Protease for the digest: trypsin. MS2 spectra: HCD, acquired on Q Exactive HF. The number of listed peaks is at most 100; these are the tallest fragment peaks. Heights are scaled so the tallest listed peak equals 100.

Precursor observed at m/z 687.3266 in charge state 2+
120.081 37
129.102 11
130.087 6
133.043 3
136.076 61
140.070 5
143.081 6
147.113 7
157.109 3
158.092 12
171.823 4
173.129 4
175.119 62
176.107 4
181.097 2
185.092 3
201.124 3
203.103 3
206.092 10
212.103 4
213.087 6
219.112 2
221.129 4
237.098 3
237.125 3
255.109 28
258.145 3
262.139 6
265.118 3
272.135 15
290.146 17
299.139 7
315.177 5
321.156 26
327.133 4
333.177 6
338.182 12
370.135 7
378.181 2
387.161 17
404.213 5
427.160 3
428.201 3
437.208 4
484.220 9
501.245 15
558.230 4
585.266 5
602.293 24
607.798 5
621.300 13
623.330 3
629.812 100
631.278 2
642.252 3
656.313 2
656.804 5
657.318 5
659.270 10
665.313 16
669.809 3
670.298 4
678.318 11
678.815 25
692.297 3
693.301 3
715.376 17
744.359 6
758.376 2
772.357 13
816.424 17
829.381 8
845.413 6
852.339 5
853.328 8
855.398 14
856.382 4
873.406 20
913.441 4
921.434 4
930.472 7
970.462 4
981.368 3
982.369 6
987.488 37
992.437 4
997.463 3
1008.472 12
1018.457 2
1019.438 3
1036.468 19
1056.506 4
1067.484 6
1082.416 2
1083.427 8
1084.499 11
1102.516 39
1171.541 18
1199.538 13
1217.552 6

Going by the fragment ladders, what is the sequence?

The 2+ precursor at m/z 687.3266 corresponds to a neutral mass of 1372.639 Da.

The y ions, taken from the C-terminus, build up from water plus a proton (19.018):
y1 175.119: +156.101 = R
y2 338.182: +163.063 = Y
y3 501.245: +163.063 = Y
y4 602.293: +101.048 = T
y5 715.376: +113.083 = L/I
y6 816.424: +101.048 = T
y7 930.472: +114.048 = N
y8 987.488: +57.016 = G
y9 1102.516: +115.028 = D
How far from the last y ion to MH+? 271.13 = tentatively D + R, order unknown

We read the b series from the N-terminus, starting from a proton (1.007):
b2 272.135: +271.128 = tentatively D + R, order unknown
b3 387.161: +115.026 = D
b5 558.230: +171.069 = tentatively G + N, order unknown
b6 659.270: +101.040 = T
b7 772.357: +113.087 = L/I
b8 873.406: +101.049 = T
b9 1036.468: +163.062 = Y
b10 1199.538: +163.070 = Y
Subtracting water and the last b ion from MH+: 156.10 = R

From these steps alone: [gap 271.128]DGNTLTYYR. Any L could be I.

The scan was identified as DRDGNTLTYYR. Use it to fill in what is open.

- DR: calculated 271.128, observed 271.128
The peptide's calculated mass is 1372.637 Da.

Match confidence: 0.99
Fragment matches: imm. Y = 136.076, y1-H2O+ = 157.109, y1-NH3+ = 158.092, y1+ = 175.119, int. TY-CO = 237.125, b2-NH3+ = 255.109, int. TY = 265.118, b2+ = 272.135, int. YY-CO = 299.139, y2-NH3+ = 321.156, int. YY = 327.133, y2+ = 338.182, b3-NH3+ = 370.135, b3+ = 387.161, b4-NH3+ = 427.160, b8-H2O++ = 428.201, b8++ = 437.208, y3-NH3+ = 484.220, y3+ = 501.245, b5+ = 558.230, y4-NH3+ = 585.266, y4+ = 602.293, y10-NH3++ = 621.300, y10++ = 629.812, a6+ = 631.278, b6-NH3+ = 642.252, b6+ = 659.270, prec-H2O++ = 678.318, prec-NH3++ = 678.815, y5+ = 715.376, a7+ = 744.359, b7+ = 772.357, y6+ = 816.424, a8+ = 845.413, b8-H2O+ = 855.398, b8-NH3+ = 856.382, b8+ = 873.406, y7-NH3+ = 913.441, y7+ = 930.472, y8-NH3+ = 970.462, y8+ = 987.488, a9+ = 1008.472, b9-H2O+ = 1018.457, b9-NH3+ = 1019.438, b9+ = 1036.468, y9-H2O+ = 1084.499, y9+ = 1102.516, a10+ = 1171.541, b10+ = 1199.538